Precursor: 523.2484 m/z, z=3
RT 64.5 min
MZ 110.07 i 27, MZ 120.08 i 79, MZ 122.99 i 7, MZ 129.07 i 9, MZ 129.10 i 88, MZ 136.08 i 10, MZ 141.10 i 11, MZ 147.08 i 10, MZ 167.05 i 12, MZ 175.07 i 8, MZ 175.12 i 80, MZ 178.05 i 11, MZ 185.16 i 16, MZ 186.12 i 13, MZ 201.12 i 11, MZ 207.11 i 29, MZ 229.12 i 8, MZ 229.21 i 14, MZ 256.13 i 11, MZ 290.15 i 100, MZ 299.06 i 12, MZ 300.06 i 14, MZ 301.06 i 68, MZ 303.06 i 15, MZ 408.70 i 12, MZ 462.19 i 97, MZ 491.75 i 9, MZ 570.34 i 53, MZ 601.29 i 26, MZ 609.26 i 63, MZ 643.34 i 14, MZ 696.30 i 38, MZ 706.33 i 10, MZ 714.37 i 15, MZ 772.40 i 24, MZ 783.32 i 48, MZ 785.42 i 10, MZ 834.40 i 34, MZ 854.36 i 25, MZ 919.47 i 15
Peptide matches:
1. LSK[Carbamidomethyl]QEAASSFGDDR - 25%
2. LSKQE[Carbamidomethyl]AASSFGDDR - 25%
3. [Carbamidomethyl]-LSKQEAASSFGDDR - 20%
Observed mass: 1566.723 Da
Fragment annotation, taking the likeliest candidate: 175.12 is y1, 290.15 is y2, 462.19 is y4, 609.26 is y5, 696.30 is y6, 783.32 is y7, 854.36 is y8, 201.12 is b2, 643.34 is b5, 714.37 is b6, 785.42 is b7, 147.08 is internal SS-CO, 175.07 is internal SS, 120.08 is Imm-F

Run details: The sample was taken from Caenorhabditis elegans. The sample: material: whole animals, neuronal proteins labelled by TurboID; genotype: pkc-1(nj3) loss of function; pan-neuronal TurboID; time: young adult; extract: streptavidin-enriched proteins, total peptides. Digest: trypsin. The measurements used Q Exactive HF as the mass spectrometer and HCD for fragmentation.